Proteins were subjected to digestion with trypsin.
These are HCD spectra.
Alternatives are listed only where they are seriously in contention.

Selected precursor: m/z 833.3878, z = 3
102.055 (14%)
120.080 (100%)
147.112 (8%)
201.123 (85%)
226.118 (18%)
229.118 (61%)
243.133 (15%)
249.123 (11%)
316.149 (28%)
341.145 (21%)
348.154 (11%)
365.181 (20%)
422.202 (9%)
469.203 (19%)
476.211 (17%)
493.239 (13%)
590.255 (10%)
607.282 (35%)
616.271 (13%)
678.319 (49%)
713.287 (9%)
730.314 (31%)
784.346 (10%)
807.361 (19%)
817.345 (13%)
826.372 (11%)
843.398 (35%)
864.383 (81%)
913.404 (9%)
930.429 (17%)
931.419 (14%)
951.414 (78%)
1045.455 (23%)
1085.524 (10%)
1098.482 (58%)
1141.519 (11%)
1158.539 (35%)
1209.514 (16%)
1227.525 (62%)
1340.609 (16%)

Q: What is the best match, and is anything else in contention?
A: DLSPQDQFNLIEFSGEANQW(+31.99)K 90%

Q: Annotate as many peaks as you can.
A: 147.112 y1, 365.181 y2, 493.239 y3, 607.282 y4, 678.319 y5, 807.361 y6, 864.383 y7, 951.414 y8, 476.211 y8++, 1098.482 y9, 1227.525 y10, 1340.609 y11, 229.118 b2, 316.149 b3, 784.346 b7, 931.419 b8, 1045.455 b9, 1158.539 b10, 348.154 y2-NH3, 590.255 y4-NH3, 1209.514 y10-H2O, 913.404 b8-H2O, 1141.519 b10-NH3, 201.123 a2, 226.118 internal-PQ, 243.133 internal-IE, 341.145 internal-PQD, 469.203 internal-PQDQ, 616.271 internal-PQDQF, 730.314 internal-PQDQFN, 102.055 immonium E, 120.080 immonium F

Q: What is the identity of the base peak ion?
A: For m/z 120.080, the assignment is immonium F: the immonium ion of phenylalanine.

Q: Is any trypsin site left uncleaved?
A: No.